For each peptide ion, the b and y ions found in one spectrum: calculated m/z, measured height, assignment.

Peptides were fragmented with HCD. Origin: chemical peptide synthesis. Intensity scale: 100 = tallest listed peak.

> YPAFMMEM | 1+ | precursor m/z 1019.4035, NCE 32
m=150.058 h=3 <y1>
m=261.123 h=76 <b2>
m=332.160 h=100 <b3>
m=410.141 h=21 <y3>
m=479.229 h=55 <b4>
m=541.182 h=3 <y4>
m=610.269 h=32 <b5>
m=688.250 h=2 <y5>
m=741.310 h=11 <b6>
m=856.340 h=8 <y7>
m=870.352 h=8 <b7>

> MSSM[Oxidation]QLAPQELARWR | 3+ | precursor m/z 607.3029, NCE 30
m=175.119 h=6 <y1>
m=219.080 h=15 <b2>
m=306.112 h=5 <b3>
m=351.214 h=1 <y5^2>
m=453.147 h=2 <b4>
m=528.291 h=56 <y8^2>
m=563.809 h=95 <y9^2>
m=581.206 h=2 <b5>
m=620.352 h=92 <y10^2>
m=684.381 h=100 <y11^2>
m=757.898 h=20 <y12^2>
m=801.414 h=36 <y13^2>
m=844.930 h=54 <y14^2>

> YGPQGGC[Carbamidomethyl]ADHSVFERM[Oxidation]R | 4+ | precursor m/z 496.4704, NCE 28
m=175.119 h=2 <y1>
m=221.092 h=24 <b2>
m=239.631 h=5 <y3^2>
m=318.145 h=1 <b3>
m=359.847 h=10 <y8^3>
m=398.189 h=2 <y9^3>
m=421.868 h=2 <y10^3>
m=446.203 h=5 <b4>
m=470.737 h=15 <y7^2>
m=475.212 h=10 <y11^3>
m=494.219 h=14 <y12^3>
m=513.226 h=100 <y13^3>
m=539.267 h=32 <y8^2>
m=555.912 h=14 <y14^3>
m=588.263 h=76 <y15^3>
m=596.780 h=11 <y9^2>
m=607.270 h=41 <y16^3>
m=632.299 h=18 <y10^2>
m=712.314 h=7 <y11^2>
m=740.825 h=13 <y12^2>
m=769.335 h=68 <y13^2>
m=833.365 h=22 <y14^2>

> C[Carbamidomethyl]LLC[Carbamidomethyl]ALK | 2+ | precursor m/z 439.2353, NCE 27
m=147.113 h=14 <y1>
m=260.197 h=8 <y2>
m=274.122 h=27 <b2>
m=302.678 h=3 <y5^2>
m=331.234 h=10 <y3>
m=359.220 h=2 <y6^2>
m=387.206 h=7 <b3>
m=491.265 h=32 <y4>
m=547.237 h=1 <b4>
m=604.349 h=100 <y5>
m=618.274 h=3 <b5>
m=717.433 h=16 <y6>
m=731.358 h=1 <b6>